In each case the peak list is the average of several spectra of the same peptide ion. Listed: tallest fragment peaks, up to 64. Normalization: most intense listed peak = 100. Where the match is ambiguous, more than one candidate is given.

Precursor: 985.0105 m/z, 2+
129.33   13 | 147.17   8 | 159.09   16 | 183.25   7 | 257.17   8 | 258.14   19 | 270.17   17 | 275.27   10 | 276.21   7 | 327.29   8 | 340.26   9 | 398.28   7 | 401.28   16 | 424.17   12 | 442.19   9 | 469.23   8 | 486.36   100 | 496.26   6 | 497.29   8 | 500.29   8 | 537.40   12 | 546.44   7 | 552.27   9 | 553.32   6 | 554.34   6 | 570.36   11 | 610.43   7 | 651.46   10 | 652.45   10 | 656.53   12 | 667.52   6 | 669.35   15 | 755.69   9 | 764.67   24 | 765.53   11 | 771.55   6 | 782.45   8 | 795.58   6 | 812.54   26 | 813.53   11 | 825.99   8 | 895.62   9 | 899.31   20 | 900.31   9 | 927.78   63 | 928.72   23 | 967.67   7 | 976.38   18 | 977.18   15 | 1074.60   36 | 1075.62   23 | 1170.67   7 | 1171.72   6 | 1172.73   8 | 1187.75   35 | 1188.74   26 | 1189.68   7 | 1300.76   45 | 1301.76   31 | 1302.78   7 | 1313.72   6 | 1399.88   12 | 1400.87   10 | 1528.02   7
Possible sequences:
1) DGPGDQVLLFDRPANVQK (0.99)
Modifications: none
Molecular formula: C86H137N25O28
Cleavages seen: 13 of 17
Residues the ladder does not order: F10-D11, P13-V16
Peak identities:
  147.17 y1
  257.17 y2-H2O
  258.14 y2-NH3
  270.17 b3
  275.27 y2
  327.29 b4
  424.17 b5-H2O
  442.19 b5
  552.27 b6-H2O
  570.36 b6
  652.45 b7-NH3
  656.53 y6
  669.35 b7
  755.69 y13-H2O^2
  764.67 y13^2
  782.45 b8
  795.58 y7-NH3
  812.54 y7
  813.53 y7 M+1
  895.62 b9
  899.31 y16^2
  927.78 y17^2
  976.38 prec-H2O^2
  1074.60 y9
  1075.62 y9 M+1
  1170.67 y10-NH3
  1171.72 y10-NH3 M+1
  1187.75 y10
  1188.74 y10 M+1
  1300.76 y11
  1301.76 y11 M+1
  1313.72 b12
  1399.88 y12
  1400.87 y12 M+1
  1528.02 y13

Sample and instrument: The sample comes from Zea mays. Ion dissociation was performed by HCD. Fragment m/z values are accurate only to about 0.5.